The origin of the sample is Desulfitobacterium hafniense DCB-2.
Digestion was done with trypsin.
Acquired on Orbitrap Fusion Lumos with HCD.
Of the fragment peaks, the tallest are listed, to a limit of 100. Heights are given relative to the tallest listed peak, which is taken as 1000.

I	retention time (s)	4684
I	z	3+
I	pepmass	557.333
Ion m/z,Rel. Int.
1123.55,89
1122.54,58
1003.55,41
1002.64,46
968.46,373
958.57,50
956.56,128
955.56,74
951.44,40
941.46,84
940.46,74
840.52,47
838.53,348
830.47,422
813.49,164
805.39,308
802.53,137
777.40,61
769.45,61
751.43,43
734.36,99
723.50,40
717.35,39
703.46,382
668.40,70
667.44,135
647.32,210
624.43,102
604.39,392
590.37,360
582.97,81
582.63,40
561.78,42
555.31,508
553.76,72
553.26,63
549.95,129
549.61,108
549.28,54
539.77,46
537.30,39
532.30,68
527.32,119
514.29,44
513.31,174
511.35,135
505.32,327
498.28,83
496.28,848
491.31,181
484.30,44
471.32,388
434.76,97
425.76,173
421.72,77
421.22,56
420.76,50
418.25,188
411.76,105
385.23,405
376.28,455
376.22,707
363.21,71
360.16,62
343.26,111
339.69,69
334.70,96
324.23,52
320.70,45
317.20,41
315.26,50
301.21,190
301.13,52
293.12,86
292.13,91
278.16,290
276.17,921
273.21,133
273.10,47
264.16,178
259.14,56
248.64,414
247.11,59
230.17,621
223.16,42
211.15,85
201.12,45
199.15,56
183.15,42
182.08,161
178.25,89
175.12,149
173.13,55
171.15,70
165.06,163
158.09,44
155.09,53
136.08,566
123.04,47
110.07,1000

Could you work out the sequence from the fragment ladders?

Charge 3+ and m/z 557.333 put the neutral mass of the precursor at 1668.977 Da.

Start at 19.018 (water plus a proton) and follow the y series from the C-terminus:
y1 376.28: +357.26 = K(+229.16)
y2 491.31: +115.03 = D
y3 590.37: +99.06 = V
y4 703.46: +113.09 = L/I
y5 840.52: +137.06 = H
y6 1003.55: +163.03 = M(+31.99)
Between the last y ion and the whole peptide (MH+): 666.43 = a gap, left open

The b ions, taken from the N-terminus, build up from a proton (1.007):
b1 343.26: +342.25 = L/I with the terminal +229.16
b2 471.32: +128.06 = Q
b4 667.44: +196.12 = possibly P + V
b5 830.47: +163.03 = M(+31.99)

Combined: (tmt)-LQ{196.12}M(diox)HLVDK(tmt). These steps give only the mass of each gap. L = Leu or Ile.

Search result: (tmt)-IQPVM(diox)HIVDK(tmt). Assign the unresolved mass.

196.12 = PV (calculated 196.121)
Peptide mass: 1668.964 Da (calculated).

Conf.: very likely
Peaks accounted for:
110.07 → Imm-H
230.17 → whole tag
315.26 → a1
343.26 → b1
360.16 → internal PVM(diox)
376.28 → y1
411.76 → y5-H2O^2+
420.76 → y5^2+
471.32 → b2
491.31 → y2
532.30 → b7-NH3^2+
590.37 → y3
667.44 → b4
703.46 → y4
830.47 → b5
840.52 → y5
1003.55 → y6